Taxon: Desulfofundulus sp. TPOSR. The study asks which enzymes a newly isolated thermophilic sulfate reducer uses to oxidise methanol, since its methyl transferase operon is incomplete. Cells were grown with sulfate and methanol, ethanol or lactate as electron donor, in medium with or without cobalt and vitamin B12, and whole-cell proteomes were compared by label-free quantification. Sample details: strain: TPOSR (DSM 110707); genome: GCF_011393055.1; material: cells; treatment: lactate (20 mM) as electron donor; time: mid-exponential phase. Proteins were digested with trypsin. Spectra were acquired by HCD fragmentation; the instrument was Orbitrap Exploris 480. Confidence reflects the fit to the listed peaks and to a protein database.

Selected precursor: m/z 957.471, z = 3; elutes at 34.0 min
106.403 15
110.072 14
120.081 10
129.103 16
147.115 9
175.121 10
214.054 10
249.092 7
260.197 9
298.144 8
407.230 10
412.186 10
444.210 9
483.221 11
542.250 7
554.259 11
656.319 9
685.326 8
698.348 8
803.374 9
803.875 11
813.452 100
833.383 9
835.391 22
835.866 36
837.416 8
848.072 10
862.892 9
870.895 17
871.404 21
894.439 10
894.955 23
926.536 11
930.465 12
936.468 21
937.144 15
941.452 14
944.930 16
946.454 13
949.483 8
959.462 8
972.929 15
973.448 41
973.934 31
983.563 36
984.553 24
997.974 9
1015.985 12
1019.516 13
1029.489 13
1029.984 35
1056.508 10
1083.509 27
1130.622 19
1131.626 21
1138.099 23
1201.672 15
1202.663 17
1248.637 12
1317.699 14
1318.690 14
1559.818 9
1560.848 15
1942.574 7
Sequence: TM(ox)QGYHVLHPMGWDAFGLPAENAAIK
Confidence: 90%
Runners-up: -
Modified residues: oxidation on M2
Chemical formula: C130H192N34O36S2
Bonds covered: 12 of 25
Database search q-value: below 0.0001
Protein match: Leucine--tRNA ligase (leuS, A0A1M6FH36)
Precursor neutral mass: 2869.391 Da
Residues the ladder does not order: T1-M2, Q3-V7, P10-M11, G12-D14, P19-A24
Marked peaks: 110.072 immonium H | 120.081 immonium F | 129.103 y(1)-H2O | 147.115 y(1) | 249.092 b(2) | 260.197 y(2) | 298.144 int. PAE | 407.230 y(8)++ | 412.186 int. PAEN | 483.221 int. PAENA | 542.250 b(9)++ | 554.259 int. PAENAA | 656.319 b(11)++ | 813.452 y(8) | 833.383 b(7) | 837.416 y(16)-NH3++ | 870.895 b(15)++ | 871.404 b(15)++ 13C | 894.439 y(17)++ | 926.536 y(9) | 946.454 b(8) | 972.929 b(17)++ | 983.563 y(10) | 1019.516 y(19)++ | 1029.489 b(18)++ | 1083.509 b(9) | 1130.622 y(11) | 1131.626 y(11) 13C | 1201.672 y(12) | 1559.818 y(15)